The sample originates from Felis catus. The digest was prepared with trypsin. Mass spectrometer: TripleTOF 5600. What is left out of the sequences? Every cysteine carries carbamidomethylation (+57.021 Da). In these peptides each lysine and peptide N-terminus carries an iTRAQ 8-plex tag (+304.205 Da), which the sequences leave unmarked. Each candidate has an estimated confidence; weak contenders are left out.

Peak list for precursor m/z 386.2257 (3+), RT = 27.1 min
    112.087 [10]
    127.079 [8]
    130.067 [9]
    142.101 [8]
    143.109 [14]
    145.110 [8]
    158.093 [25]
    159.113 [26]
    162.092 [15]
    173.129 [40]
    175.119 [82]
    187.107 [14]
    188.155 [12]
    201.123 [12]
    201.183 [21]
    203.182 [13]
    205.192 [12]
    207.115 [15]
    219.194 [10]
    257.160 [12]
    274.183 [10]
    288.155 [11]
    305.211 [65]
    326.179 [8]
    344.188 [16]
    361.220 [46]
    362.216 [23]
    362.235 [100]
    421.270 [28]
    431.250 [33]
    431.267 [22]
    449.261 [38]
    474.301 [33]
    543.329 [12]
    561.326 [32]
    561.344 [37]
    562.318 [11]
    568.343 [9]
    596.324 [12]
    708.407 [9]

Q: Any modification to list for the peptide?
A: Negative.

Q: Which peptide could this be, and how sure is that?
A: GSFSLSVR (almost certain, 99%)

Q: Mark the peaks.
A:
112.087 → immonium R-NH3
158.093 → y1-NH3
159.113 → SV-CO internal
173.129 → SL-CO internal
175.119 → y1
187.107 → SV internal
201.123 → SL internal
257.160 → y2-NH3
274.183 → y2
288.155 → SLS internal
305.211 → tag ion
344.188 → y3-NH3
361.220 → y3
362.235 → b1
421.270 → a2
431.250 → b2-H2O
449.261 → b2
474.301 → y4
543.329 → y5-H2O
561.344 → y5
568.343 → a3
596.324 → b3
708.407 → y6

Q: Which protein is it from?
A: Tyrosine-protein kinase (LYN, A0ABI7XVN4), residues 202 to 209 (shared; other genes: 1).

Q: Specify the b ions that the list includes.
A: b1, b2 and b3.